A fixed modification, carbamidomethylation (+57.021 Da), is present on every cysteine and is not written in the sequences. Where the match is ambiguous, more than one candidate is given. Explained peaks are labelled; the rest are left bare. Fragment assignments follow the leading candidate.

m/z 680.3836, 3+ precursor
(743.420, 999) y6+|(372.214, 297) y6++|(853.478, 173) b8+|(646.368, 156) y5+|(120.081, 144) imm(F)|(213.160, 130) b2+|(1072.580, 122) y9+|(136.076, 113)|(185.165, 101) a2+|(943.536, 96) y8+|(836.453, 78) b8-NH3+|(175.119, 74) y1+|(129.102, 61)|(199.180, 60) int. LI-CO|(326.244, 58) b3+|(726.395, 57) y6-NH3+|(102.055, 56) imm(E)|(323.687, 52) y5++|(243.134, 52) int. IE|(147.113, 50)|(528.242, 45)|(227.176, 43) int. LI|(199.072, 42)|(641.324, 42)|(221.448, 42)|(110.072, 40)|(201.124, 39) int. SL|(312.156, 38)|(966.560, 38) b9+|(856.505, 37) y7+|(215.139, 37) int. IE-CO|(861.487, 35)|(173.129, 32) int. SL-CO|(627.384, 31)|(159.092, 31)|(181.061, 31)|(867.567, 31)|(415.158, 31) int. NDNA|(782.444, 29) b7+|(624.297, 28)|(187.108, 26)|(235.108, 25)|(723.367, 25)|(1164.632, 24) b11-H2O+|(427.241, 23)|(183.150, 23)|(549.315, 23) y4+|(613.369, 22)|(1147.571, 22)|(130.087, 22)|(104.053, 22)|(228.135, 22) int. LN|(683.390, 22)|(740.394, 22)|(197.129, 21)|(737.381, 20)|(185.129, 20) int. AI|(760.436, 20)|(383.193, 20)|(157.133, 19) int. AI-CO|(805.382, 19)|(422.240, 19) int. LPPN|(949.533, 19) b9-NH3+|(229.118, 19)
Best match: VLILNDNAIESLPPNIFR as its M+1 isotope
Confidence: 90%
Mods: none
Chemical formula: C93H152N24O27
Intensity explained: 75%
Protein match: SLIT and NTRK-like protein 6 (SLITRK6, Q9H5Y7)
Observed mass: 2038.129 Da (M+1 peak)
Order not shown by the fragments: V1-L2, L4-N7, N15-F17

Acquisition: Sample organism: Homo sapiens. Experimental condition: material: bladder tissue; method: LC-MS/MS, Q Exactive HF. The protease here was trypsin. Ions fragmented via HCD.